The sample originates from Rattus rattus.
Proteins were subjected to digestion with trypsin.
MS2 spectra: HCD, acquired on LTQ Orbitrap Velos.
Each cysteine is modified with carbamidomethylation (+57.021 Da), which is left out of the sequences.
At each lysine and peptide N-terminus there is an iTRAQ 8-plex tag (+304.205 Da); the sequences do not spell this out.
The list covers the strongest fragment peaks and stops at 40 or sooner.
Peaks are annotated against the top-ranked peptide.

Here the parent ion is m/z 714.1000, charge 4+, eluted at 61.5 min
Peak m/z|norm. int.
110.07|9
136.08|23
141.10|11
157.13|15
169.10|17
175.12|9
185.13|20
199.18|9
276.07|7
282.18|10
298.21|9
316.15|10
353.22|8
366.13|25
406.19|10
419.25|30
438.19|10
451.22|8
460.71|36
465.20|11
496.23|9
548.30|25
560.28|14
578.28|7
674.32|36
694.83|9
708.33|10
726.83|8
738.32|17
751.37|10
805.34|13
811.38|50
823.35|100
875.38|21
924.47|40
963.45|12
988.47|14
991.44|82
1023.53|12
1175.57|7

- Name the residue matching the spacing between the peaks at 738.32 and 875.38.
  A residue mass of 137.06, that of histidine (H), matches the observed gap of 137.06.

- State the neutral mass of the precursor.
  (m/z − 1.00728) × 4 = 2852.371 Da.

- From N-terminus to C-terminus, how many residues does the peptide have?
  Residues: 22.

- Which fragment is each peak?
  y1 +R 175.12
y6 738.32
y7 +H 875.38
y7²⁺ 438.19
y8 +L 988.47
y12²⁺ 726.83
y14³⁺ +LL 560.28
b1 +N 419.25
b2 +E 548.30
b3 +C 708.33
b4 +D 823.35
b6 +PA 991.44
b8 +LA 1175.57
y6-CH4SO 674.32
y7-CH4SO 811.38
y7-CH4SO²⁺ 406.19
y8-CH4SO 924.47
y9-CH4SO 1023.53
y12-CH4SO²⁺ 694.83
b4-H2O 805.34
a6 963.45
int. PA-CO 141.10
int. AL-CO 157.13
int. PA 169.10
int. AL 185.13
int. CD 276.07
int. PAL 282.18
int. LAL 298.21
int. LSD 316.15
int. PALA 353.22
int. SDY 366.13
int. SDYV 465.20
imm. H 110.07
imm. Y 136.08

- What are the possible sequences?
  NECDPALALLSDYVLHNSNTM(+15.99)R
P(correct): 99%
Also possible: none close

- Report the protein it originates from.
  26S proteasome non-ATPase regulatory subunit 2 (Psmd2, Q4FZT9, Rattus norvegicus), residues 457 to 478.